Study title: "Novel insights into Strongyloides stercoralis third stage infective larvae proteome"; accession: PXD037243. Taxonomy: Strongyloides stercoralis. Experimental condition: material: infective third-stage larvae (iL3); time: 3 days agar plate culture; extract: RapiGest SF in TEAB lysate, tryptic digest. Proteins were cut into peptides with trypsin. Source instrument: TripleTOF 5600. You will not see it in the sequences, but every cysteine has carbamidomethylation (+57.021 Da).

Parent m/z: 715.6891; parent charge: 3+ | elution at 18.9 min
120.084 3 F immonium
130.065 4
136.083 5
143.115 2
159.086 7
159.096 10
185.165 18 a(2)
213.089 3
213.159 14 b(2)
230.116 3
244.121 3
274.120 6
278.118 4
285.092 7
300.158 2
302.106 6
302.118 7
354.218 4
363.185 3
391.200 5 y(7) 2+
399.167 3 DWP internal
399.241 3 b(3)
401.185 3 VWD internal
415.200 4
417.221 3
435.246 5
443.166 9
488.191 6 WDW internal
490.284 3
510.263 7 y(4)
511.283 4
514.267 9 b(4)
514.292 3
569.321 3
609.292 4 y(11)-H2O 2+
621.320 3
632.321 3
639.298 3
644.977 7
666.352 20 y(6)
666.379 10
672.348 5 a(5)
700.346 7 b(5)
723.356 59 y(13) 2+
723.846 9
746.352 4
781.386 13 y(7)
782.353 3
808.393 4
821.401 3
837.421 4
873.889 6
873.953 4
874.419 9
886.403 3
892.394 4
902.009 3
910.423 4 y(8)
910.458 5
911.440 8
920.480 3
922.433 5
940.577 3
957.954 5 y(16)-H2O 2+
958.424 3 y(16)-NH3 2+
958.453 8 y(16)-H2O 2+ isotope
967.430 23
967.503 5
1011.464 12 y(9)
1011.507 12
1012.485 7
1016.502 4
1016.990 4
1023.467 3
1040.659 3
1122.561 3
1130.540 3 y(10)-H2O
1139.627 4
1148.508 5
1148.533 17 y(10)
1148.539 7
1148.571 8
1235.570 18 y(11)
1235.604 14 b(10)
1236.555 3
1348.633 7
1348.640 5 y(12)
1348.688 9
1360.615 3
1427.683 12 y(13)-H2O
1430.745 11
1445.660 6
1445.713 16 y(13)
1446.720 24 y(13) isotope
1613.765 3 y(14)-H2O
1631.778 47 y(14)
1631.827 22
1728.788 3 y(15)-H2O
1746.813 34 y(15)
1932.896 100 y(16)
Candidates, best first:
  LVWDWPLSHTEDGVFTSR, probability 99%
Modified residues: none
Elemental formula: C99H141N25O29
From protein: SHSP domain-containing protein (A0A0K0DVE0)
Neutral mass: 2144.045 Da
Order not fixed by the main ion series: L1-V2, G13-V14, F15-R18